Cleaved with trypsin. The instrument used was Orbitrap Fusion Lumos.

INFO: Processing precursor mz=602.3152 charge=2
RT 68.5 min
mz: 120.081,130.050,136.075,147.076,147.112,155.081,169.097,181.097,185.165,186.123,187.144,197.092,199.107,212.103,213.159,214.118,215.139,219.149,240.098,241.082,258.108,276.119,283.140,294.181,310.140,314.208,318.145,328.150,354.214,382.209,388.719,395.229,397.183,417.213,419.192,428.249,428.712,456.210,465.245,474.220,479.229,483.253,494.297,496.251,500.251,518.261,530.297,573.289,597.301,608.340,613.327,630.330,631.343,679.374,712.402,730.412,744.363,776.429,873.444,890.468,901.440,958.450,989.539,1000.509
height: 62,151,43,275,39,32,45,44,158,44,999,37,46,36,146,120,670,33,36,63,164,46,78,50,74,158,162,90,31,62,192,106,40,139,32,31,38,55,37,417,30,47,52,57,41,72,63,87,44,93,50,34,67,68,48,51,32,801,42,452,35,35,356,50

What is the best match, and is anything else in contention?
1. LVTPGYVPTEQ (99%)

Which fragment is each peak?
y1 at 147.076; y2 at 276.119; y4 at 474.220; y5 at 573.289; b2 at 213.159; b3 at 314.208; b6 at 631.343; b7 at 730.412; y1-NH3 at 130.050; y2-H2O at 258.108; y4-H2O at 456.210; b7-H2O at 712.402; a2 at 185.165; int(PTE-H2O) at 310.140; int(PGY) at 318.145; int(PTE) at 328.150; int(PGYV) at 417.213; int(TPGY) at 419.192; immonium Y at 136.075

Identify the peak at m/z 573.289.
You are looking at y5 at m/z 573.289, which corresponds to the last 5 residues (VPTEQ), charge 1+.

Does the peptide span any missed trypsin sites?
Count: 0.